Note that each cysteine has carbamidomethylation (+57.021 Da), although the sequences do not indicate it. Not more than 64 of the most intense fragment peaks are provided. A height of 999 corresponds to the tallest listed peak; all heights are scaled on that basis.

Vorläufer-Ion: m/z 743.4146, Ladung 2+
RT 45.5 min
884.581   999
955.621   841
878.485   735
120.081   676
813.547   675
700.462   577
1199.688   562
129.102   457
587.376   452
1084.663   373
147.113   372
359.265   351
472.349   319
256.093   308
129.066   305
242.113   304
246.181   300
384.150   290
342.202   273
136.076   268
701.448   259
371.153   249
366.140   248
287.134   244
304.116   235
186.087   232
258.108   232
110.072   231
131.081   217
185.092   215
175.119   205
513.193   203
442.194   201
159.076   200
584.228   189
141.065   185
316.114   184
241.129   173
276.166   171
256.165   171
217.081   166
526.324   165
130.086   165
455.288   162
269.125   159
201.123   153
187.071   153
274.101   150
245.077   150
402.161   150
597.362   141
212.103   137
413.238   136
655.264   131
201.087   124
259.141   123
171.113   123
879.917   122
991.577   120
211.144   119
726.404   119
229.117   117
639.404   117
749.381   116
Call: GAGTDEAALIDILVK (confidence 99%)
PTMs: none | Explained intensity: 66% | Bonds covered: 13 of 14 | Measured neutral mass: 1484.815 Da | Stretches of unproven order: G1-A2
Marked peaks:
  147.113 y1
  246.181 y2
  359.265 y3
  472.349 y4
  587.376 y5
  700.462 y6
  813.547 y7
  884.581 y8
  955.621 y9
  1084.663 y10
  1199.688 y11
  129.066 b2
  186.087 b3
  287.134 b4
  402.161 b5
  129.102 y1-H2O
  130.086 y1-NH3
  269.125 b4-H2O
  384.150 b5-H2O
  513.193 b6-H2O
  584.228 b7-H2O
  655.264 b8-H2O
  259.141 a4
  131.081 int. GT-CO
  141.065 int. GT-H2O
  159.076 int. GT
  201.087 int. EA
  201.123 int. ID-CO
  217.081 int. TD
  229.117 int. ID
  245.077 int. DE
  256.093 int. GTD-H2O
  256.165 int. AAL
  274.101 int. GTD
  316.114 int. DEA
  342.202 int. LID
  413.238 int. ALID
  455.288 int. LIDI

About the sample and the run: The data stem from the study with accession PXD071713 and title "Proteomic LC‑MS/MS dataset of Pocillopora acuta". The sample under study is from Pocillopora acuta. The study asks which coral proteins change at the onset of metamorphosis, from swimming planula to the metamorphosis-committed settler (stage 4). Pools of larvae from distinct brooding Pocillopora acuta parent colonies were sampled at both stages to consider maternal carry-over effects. The protease here was trypsin. Peptides were fragmented with HCD and the spectra were recorded on Q Exactive HF.